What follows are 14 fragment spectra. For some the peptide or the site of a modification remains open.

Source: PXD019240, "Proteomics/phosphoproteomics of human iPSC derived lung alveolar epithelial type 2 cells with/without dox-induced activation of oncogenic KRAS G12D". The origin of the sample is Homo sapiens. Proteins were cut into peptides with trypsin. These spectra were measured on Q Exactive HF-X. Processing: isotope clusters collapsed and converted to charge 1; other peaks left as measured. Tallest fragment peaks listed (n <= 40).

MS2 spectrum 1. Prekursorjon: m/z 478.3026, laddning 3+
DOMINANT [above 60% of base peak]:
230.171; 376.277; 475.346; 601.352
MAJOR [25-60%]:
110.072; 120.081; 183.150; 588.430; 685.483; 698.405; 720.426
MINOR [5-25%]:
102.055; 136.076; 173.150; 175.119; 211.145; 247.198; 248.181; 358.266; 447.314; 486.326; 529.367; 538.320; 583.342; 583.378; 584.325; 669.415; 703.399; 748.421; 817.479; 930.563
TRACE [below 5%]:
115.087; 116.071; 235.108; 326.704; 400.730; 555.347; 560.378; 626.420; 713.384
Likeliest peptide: (tmt)-KQDFPLVK(tmt) (moderate) / K(tmt)QDFPLVK(tmt) (very weak)
The peaks do not settle the modification site.
Fragment matches, taking the likeliest candidate: 120.081 F immonium | 183.150 internal PL-28 | 211.145 internal PL | 230.171 cleaved tag | 358.266 b1 | 376.277 y1 | 475.346 y2 | 486.326 b2 | 538.320 y7^2+ | 583.342 b3-18 | 584.325 b3-17 | 588.430 y3 | 601.352 b3 | 685.483 y4 | 720.426 a4 | 748.421 b4

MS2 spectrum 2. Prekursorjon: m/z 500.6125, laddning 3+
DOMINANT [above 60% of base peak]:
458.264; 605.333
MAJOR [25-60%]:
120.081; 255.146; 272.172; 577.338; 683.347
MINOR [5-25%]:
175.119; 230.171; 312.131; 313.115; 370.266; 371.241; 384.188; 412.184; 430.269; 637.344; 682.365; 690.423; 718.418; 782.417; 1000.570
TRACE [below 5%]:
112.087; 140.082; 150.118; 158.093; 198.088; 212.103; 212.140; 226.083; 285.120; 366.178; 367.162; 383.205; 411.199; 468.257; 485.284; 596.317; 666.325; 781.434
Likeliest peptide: (tmt)-PMFIVN(-nh3)TNVPR (moderate)
Fragment matches: 112.087 R-17 immonium | 120.081 F immonium | 158.093 y1-17 | 175.119 y1 | 230.171 cleaved tag | 255.146 y2-17 | 272.172 y2 | 313.115 internal N(-nh3)TN | 371.241 y3 | 412.184 internal VN(-nh3)TN | 430.269 a2 | 458.264 b2 | 468.257 y4-17 | 485.284 y4 | 577.338 a3 | 605.333 b3 | 666.325 y6-17 | 683.347 y6 | 690.423 a4 | 718.418 b4 | 782.417 y7

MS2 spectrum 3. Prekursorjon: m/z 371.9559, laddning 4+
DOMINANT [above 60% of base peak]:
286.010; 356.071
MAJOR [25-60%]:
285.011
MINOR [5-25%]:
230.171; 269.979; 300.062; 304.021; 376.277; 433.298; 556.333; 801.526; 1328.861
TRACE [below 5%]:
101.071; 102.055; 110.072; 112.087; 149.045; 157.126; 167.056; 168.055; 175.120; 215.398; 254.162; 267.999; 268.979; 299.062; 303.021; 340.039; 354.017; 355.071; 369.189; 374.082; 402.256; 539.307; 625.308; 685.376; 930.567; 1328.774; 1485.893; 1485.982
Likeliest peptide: RPDQQLQGEGK(tmt) (moderate)
Fragment matches: 101.071 Q immonium | 102.055 E immonium | 112.087 R-17 immonium | 230.171 cleaved tag | 254.162 b2 | 369.189 b3 | 376.277 y1 | 433.298 y2 | 625.308 b5

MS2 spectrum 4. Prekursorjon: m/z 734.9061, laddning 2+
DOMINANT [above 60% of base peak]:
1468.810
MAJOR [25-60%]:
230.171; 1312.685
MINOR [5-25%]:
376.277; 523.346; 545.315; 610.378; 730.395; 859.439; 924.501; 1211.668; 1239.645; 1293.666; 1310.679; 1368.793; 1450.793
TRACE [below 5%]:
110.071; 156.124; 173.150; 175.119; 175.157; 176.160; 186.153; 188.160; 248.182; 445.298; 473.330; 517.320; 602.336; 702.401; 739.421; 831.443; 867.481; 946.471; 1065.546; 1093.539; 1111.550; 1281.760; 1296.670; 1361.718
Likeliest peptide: (tmt)-SK(succ)GQESFK(tmt) (strong)
Calculated mass: 1467.7975 Da; Error: +0.1 ppm; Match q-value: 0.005
Fragment matches: 230.171 cleaved tag | 376.277 y1 | 517.320 a2 | 523.346 y2 | 545.315 b2 | 602.336 b3 | 610.378 y3 | 702.401 a4 | 730.395 b4 | 739.421 y4 | 831.443 a5 | 859.439 b5 | 867.481 y5 | 924.501 y6 | 946.471 b6 | 1065.546 a7 | 1093.539 b7 | 1468.810 precursor

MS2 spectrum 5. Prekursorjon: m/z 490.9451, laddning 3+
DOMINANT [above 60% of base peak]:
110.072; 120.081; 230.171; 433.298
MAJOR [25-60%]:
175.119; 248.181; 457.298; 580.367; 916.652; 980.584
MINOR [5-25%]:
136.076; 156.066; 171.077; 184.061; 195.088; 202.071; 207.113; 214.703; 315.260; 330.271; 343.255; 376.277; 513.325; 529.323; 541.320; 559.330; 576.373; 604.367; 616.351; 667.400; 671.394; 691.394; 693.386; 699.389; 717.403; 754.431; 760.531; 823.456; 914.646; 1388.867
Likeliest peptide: (tmt)-TK(succ)GTSSFGK(tmt) (strong)
Calculated mass: 1469.8132 Da; Error: +0.2 ppm; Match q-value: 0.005
Fragment matches: 120.081 F immonium | 230.171 cleaved tag | 376.277 y1 | 433.298 y2 | 541.320 b2-18 | 559.330 b2 | 580.367 y3 | 616.351 b3 | 667.400 y4 | 699.389 b4-18 | 717.403 b4 | 754.431 y5

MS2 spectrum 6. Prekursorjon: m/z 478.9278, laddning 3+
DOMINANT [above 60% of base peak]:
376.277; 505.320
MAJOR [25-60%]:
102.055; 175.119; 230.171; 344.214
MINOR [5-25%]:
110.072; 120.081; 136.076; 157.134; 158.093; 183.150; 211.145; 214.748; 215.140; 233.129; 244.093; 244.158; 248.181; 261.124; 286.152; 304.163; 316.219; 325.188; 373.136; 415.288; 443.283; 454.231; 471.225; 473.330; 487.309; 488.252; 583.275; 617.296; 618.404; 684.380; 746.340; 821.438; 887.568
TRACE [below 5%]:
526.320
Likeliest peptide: YPINEEALEK(tmt) (very strong)
Calculated mass: 1433.7605 Da; Error: +0.7 ppm; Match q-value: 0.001
Fragment matches: 102.055 E immonium | 136.076 Y immonium | 183.150 internal PI-28 | 211.145 internal PI | 230.171 cleaved tag | 233.129 a2 | 244.093 internal NE | 244.158 y2-18^2+ | 261.124 b2 | 325.188 internal PIN | 373.136 internal NEE | 376.277 y1 | 454.231 internal PINE | 471.225 b4-17 | 487.309 y2-18 | 488.252 b4 | 505.320 y2 | 583.275 internal PINEE | 617.296 b5 | 618.404 y3 | 746.340 b6

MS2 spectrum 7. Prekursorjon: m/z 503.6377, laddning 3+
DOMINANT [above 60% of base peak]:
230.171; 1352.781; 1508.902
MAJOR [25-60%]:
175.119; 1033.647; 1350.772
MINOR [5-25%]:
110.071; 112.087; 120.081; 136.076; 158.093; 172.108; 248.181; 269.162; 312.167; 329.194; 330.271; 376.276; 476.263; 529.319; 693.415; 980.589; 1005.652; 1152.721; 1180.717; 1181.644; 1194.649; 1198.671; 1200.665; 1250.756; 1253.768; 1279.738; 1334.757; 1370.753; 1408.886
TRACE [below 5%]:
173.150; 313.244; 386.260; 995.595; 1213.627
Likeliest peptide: (tmt)-AK(succ)FK(tmt)FPGR (strong)
Calculated mass: 1507.8917 Da; Error: -0.3 ppm; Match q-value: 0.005
Fragment matches: 112.087 R-17 immonium | 120.081 F immonium | 158.093 y1-17 | 175.119 y1 | 230.171 cleaved tag | 312.167 y3-17 | 329.194 y3 | 476.263 y4 | 529.319 b2 | 980.589 y6 | 1005.652 a4 | 1033.647 b4 | 1152.721 a5 | 1180.717 b5 | 1508.902 precursor

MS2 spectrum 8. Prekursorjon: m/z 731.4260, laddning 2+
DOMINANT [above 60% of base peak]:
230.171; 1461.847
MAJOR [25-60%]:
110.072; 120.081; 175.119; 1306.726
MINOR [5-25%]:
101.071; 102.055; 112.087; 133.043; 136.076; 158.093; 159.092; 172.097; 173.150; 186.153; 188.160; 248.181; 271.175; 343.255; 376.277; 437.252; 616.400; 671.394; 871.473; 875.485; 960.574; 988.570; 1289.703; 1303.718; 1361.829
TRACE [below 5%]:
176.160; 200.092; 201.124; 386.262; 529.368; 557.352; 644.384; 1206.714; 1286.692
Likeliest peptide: (tmt)-VK(succ)NFGIWLR (strong)
Calculated mass: 1460.8343 Da; Error: +2.2 ppm; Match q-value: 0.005
Fragment matches: 112.087 R-17 immonium | 120.081 F immonium | 158.093 y1-17 | 159.092 W immonium | 175.119 y1 | 230.171 cleaved tag | 271.175 y2-17 | 557.352 b2 | 644.384 y5 | 671.394 b3 | 875.485 b5 | 960.574 a6 | 988.570 b6 | 1461.847 precursor

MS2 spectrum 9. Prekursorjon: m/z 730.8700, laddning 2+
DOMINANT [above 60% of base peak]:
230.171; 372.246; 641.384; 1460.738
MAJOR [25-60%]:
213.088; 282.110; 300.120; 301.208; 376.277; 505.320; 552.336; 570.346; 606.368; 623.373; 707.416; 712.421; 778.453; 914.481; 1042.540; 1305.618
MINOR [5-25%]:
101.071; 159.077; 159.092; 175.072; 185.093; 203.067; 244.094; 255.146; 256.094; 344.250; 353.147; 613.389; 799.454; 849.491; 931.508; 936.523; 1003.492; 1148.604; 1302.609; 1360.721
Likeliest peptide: (tmt)-K(succ)GESGQSWPR (weak)
Fragment matches: 101.071 Q immonium | 159.092 W immonium | 230.171 cleaved tag | 255.146 y2-17 | 1003.492 b7 | 1460.738 precursor

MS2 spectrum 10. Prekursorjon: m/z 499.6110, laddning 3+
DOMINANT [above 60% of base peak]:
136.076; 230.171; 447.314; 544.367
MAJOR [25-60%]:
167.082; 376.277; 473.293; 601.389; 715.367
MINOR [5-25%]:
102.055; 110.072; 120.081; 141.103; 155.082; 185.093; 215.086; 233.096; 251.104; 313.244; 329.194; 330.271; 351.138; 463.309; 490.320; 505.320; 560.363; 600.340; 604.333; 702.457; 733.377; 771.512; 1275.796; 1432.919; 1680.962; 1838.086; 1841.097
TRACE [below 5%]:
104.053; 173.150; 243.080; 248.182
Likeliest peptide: EMK(tmt)DYGPAK(tmt) (very strong)
Calculated mass: 1495.8110 Da; Error: +0.1 ppm; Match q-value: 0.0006
Fragment matches: 102.055 a1 | 104.053 M immonium | 136.076 Y immonium | 155.082 internal GP | 230.171 cleaved tag | 233.096 a2 | 243.080 b2-18 | 376.277 y1 | 447.314 y2 | 473.293 internal K(tmt)D | 544.367 y3 | 600.340 b3-18 | 601.389 y4 | 604.333 internal MK(tmt)D | 715.367 b4-18 | 733.377 b4

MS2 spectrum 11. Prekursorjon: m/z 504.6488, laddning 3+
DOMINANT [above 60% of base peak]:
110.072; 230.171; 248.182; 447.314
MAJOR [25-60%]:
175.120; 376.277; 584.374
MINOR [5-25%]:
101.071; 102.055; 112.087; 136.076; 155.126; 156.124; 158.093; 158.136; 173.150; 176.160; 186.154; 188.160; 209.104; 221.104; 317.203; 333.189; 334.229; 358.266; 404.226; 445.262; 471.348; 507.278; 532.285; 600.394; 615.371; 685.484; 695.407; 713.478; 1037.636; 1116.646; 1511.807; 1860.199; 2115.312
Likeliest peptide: K(tmt)IEISQHAK(tmt) (weak) / (tmt)-KIEISQHAK(tmt) (weak)
The peaks do not settle the modification site.
Fragment matches, taking the likeliest candidate: 101.071 Q immonium | 102.055 E immonium | 110.072 H immonium | 230.171 cleaved tag | 358.266 y1-18 | 376.277 y1 | 447.314 y2 | 471.348 b2 | 584.374 y3 | 600.394 b3 | 685.484 a4 | 695.407 y4-17 | 713.478 b4

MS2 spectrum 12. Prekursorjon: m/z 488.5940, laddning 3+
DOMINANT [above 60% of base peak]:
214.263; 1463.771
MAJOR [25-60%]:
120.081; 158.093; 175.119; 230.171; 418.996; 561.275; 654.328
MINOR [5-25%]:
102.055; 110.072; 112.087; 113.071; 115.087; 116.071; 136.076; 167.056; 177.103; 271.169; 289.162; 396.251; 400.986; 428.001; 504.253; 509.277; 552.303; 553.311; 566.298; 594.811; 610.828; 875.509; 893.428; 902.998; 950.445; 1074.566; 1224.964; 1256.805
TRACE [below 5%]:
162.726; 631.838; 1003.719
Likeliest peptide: (tmt)-NR(me)GAGGFGGGGGTR (strong)
Calculated mass: 1462.7592 Da; Error: +0.7 ppm
Fragment matches: 112.087 R-17 immonium | 120.081 F immonium | 158.093 y1-17 | 175.119 y1 | 230.171 cleaved tag | 504.253 y6 | 509.277 b9^2+ | 561.275 y7 | 566.298 b11^2+ | 594.811 b12^2+ | 893.428 y11 | 950.445 y12 | 1074.566 b10 | 1463.771 precursor

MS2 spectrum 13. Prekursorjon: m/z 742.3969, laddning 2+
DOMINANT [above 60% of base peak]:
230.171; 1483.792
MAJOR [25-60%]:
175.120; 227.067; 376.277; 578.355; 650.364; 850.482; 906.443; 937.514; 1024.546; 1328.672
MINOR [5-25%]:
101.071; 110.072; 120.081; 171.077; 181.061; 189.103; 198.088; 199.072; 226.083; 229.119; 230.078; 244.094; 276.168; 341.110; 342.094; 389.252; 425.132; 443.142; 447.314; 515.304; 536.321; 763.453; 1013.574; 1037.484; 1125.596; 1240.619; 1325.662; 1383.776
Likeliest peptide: (tmt)-GK(succ)FEDMAK(tmt) (strong)
Calculated mass: 1482.7794 Da; Error: -0.1 ppm; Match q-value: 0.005
Fragment matches: 120.081 F immonium | 230.171 cleaved tag | 376.277 y1 | 447.314 y2 | 515.304 b2 | 578.355 y3 | 906.443 b5 | 1037.484 b6 | 1483.792 precursor

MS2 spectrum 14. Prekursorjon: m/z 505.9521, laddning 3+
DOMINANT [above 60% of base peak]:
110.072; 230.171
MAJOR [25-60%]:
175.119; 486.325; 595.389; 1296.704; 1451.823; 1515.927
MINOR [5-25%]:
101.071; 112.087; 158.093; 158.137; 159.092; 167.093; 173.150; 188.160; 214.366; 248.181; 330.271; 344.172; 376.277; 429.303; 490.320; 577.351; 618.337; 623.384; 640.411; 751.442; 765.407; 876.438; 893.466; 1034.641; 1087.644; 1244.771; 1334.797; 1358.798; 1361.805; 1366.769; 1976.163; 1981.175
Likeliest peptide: K(tmt)AGHQFGVTWR (moderate) / (tmt)-KAGHQFGVTWR (very weak)
The peaks do not settle the modification site.
Fragment matches, taking the likeliest candidate: 101.071 Q immonium | 110.072 H immonium | 112.087 R-17 immonium | 158.093 y1-17 | 159.092 W immonium | 175.119 y1 | 230.171 cleaved tag | 330.271 a1 | 344.172 y2-17 | 429.303 b2 | 486.325 b3 | 595.389 a4 | 618.337 y5 | 623.384 b4 | 751.442 b5 | 765.407 y6 | 876.438 y7-17 | 893.466 y7